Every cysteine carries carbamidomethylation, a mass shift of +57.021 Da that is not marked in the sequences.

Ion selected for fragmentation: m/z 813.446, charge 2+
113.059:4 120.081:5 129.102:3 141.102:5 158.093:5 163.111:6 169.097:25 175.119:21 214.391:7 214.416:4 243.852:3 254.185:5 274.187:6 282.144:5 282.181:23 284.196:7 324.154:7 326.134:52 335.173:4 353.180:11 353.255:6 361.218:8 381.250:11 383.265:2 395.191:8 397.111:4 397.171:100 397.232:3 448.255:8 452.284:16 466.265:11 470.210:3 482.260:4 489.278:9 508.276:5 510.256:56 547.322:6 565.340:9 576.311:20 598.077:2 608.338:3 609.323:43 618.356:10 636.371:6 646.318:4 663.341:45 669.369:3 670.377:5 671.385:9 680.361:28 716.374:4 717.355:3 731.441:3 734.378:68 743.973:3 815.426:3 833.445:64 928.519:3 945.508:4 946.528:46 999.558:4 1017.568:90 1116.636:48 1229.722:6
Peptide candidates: no reliable match
Measured neutral mass: 1624.877 Da

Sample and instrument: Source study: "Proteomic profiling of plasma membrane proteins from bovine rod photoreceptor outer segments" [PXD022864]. Organisms in this study: Bos taurus and Mus musculus. Sample conditions: material: retina serial section; section number: 2. For digestion, trypsin was used. Mass spectrometer: Q Exactive HF. Fragmentation method: HCD.